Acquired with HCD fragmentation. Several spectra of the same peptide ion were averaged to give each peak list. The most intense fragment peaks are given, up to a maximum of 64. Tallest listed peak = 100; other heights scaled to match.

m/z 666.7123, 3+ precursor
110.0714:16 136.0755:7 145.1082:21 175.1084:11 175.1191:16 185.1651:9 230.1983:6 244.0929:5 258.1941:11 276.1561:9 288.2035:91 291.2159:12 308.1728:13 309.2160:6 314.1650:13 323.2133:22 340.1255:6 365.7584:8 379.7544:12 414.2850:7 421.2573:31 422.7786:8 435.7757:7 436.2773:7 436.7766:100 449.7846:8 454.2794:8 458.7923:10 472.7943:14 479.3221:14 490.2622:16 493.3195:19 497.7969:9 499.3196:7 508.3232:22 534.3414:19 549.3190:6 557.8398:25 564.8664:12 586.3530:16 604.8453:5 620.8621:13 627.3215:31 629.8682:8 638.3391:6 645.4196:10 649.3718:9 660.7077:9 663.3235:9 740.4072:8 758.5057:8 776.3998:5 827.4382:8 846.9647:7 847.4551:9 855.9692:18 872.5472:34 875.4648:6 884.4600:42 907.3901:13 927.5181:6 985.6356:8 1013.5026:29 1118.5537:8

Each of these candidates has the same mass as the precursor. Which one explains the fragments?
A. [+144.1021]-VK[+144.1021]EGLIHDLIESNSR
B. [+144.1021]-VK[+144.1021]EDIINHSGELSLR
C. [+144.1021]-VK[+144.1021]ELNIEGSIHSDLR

The answer is C. Compare the matched b and y ions: 3 for A, 5 for B and 21 for C.

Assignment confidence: almost certain, 99%
Marked peaks: H immonium = 110.0714, tag ion = 145.1082, y1 = 175.1191, y2 = 288.2035, y5++ = 314.1650, b3++ = 323.2133, int. HSD = 340.1255, b4++ = 379.7544, b5++ = 436.7766, y4 = 490.2622, b6++ = 493.3195, b7++ = 557.8398, b8++ = 586.3530, b9-H2O++ = 620.8621, y5 = 627.3215, b9++ = 629.8682, b3 = 645.4196, parent-H2O+++ = 660.7077, y6 = 740.4072, b4 = 758.5057, y7 = 827.4382, b13-H2O++ = 846.9647, b13-NH3++ = 847.4551, b13++ = 855.9692, b5 = 872.5472, y8 = 884.4600, b6 = 985.6356, y9 = 1013.5026